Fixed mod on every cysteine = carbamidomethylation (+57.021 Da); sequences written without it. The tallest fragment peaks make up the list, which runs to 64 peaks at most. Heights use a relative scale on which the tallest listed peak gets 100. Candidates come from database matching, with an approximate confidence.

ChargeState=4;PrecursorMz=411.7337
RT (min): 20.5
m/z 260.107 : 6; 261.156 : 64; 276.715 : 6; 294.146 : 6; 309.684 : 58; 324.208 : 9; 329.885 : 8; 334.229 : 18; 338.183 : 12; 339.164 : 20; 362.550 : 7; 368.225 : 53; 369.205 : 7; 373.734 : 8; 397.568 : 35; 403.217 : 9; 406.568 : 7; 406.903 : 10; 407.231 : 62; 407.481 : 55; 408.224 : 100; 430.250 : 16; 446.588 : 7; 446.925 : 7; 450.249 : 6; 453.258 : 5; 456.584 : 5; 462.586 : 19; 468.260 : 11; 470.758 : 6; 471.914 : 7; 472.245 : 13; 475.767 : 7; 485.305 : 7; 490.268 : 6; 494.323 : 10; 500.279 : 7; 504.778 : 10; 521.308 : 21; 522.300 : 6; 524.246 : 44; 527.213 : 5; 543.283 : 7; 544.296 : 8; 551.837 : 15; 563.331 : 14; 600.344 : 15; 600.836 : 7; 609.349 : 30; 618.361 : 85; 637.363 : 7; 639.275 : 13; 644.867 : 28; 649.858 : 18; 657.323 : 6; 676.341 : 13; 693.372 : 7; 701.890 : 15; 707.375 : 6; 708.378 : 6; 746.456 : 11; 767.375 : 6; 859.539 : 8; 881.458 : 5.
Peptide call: QINADDKLKPIFGGK (0.99)
Formula: C74H122N20O22 | Matched intensity: 73% | Bonds covered: 11 of 14 | Observed mass: 1642.906 Da
Matched peaks:
y4: 408.22
y6: 618.36
y3: 261.16
p-H2O(4+): 407.23
y6(2+): 309.68
p-NH3(4+): 407.48
y10(3+): 368.23
b5-H2O: 524.25
y11(2+): 609.35
y12(2+): 644.87
y5: 521.31
b3-NH3: 339.16
y12(3+): 430.25
y13(2+): 701.89
y11-H2O(2+): 600.34
y10(2+): 551.84
b6-H2O: 639.28
b3-H2O: 338.18
y13(3+): 468.26
y7: 746.46
b9-H2O(2+): 504.78
y9(2+): 494.32
y11(3+) 13C: 406.90
y8: 859.54
y9(3+): 329.89
y7(2+): 373.73
y11-NH3(2+): 600.84
y13-NH3(2+): 693.37
y11(3+): 406.57
int DKLK: 485.31
b7-H2O: 767.38

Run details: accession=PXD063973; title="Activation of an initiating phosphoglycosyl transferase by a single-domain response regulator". The sample under study is from Myxococcus xanthus DK 1622. Sample conditions: strain: DK1622 background; material: cells. The protease used was trypsin. Instrument and fragmentation method: Orbitrap Exploris 480, HCD.